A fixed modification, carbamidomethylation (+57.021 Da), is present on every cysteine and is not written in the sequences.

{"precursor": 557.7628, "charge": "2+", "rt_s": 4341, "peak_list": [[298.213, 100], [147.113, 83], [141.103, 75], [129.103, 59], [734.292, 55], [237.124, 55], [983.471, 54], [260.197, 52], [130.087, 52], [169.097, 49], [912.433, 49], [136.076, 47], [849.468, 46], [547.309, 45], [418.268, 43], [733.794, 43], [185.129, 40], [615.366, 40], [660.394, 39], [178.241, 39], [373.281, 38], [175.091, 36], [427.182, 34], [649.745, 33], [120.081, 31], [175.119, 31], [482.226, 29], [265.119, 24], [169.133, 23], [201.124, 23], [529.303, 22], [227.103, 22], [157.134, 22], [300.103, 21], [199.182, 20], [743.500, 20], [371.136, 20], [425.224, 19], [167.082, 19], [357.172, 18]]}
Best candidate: MADQLMMFK
Chance of being right: 0.90
PTMs: none
Molecular formula: C48H79N11O13S3
Calculated monoisotopic mass: 1113.5021 Da
Mass error: +8.0 ppm
Intensity explained: 26%
Backbone bonds with an ion: 4 of 8
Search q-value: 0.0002
Observed mass: 1113.511 Da
Residues whose order the peaks leave open: D3-M6, M7-F8
What each peak is:
120.081,F immonium
129.103,y1-H2O
130.087,y1-NH3
147.113,y1
175.091,a2
300.103,b3-H2O
425.224,y3
912.433,y7
983.471,y8

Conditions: The analysed material came from Moorella thermoacetica ATCC 39073. Proteolysis: trypsin. For these measurements the instrument was Orbitrap Fusion Lumos and fragmentation was done by HCD.